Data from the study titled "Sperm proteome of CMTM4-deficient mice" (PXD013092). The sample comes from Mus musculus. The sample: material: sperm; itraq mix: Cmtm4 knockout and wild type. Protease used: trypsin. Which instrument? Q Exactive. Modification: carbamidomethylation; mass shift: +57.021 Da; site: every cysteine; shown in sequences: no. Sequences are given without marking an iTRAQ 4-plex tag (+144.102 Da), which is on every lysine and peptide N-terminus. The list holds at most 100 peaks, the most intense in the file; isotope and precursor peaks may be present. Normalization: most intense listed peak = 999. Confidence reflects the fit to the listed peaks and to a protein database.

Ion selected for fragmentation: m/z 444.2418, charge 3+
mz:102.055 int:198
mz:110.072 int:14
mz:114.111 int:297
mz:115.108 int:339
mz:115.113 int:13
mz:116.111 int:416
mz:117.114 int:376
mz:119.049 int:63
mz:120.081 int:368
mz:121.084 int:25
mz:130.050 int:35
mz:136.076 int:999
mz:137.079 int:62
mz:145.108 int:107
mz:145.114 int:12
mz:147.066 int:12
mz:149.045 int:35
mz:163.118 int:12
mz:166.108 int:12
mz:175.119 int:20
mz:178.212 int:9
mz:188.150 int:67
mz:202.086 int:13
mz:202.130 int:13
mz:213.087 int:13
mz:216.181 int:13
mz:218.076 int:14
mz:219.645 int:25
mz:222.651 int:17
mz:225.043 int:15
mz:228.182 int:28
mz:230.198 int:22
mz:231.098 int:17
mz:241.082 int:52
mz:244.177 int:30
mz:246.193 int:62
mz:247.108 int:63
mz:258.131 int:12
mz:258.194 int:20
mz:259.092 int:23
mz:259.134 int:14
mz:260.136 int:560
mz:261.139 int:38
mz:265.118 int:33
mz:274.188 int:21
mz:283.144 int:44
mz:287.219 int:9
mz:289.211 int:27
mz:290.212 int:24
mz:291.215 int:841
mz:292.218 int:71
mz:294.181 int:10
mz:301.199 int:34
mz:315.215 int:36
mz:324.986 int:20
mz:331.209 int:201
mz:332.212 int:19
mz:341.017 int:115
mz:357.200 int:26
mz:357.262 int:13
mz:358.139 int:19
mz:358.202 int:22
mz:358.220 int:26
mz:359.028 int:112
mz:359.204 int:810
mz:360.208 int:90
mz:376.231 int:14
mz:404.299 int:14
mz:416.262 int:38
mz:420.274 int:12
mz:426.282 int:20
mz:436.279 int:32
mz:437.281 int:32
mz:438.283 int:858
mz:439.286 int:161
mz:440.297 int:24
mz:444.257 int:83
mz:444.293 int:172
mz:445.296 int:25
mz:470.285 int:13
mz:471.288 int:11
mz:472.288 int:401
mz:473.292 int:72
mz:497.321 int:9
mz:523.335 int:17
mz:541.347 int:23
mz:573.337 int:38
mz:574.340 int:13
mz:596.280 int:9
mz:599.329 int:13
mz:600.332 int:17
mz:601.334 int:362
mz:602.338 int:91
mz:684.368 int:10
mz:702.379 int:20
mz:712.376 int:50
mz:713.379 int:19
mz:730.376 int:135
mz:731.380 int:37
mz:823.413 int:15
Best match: DVIEEYFK
Confidence: secure
Other possibilities: n/a
PTMs: only the fixed ones
Theoretical neutral mass: 1329.7060 Da
Precursor mass error: -1.8 ppm
Bond coverage: 7 of 7
Source protein: Small ribosomal subunit protein eS12 (Rps12, P63323)
Protein positions: 122-129
Observed mass: 1329.704 Da
Identified fragments:
- 291.22: y1
- 438.28: y2
- 219.65: y2^2+
- 260.14: b1
- 359.20: b2
- 472.29: b3
- 601.33: b4
- 730.38: b5
- 274.19: y1-NH3
- 420.27: y2-H2O
- 712.38: y4-H2O
- 331.21: a2
- 573.34: a4
- 702.38: a5
- 231.10: int EE-CO
- 241.08: int EE-H2O
- 259.09: int EE
- 102.06: immonium E
- 120.08: immonium F
- 136.08: immonium Y
- 145.11: whole tag
- 114.11: reporter
- 115.11: reporter
- 115.11: reporter
- 116.11: reporter
- 117.11: reporter
- 121.08: immonium F M+1
- 137.08: immonium Y M+1
- 261.14: b1 M+1
- 292.22: y1 M+1
- 332.21: a2 M+1
- 360.21: b2 M+1
- 439.29: y2 M+1
- 473.29: b3 M+1
- 574.34: a4 M+1
- 602.34: b4 M+1
- 713.38: y4-H2O M+1
- 731.38: b5 M+1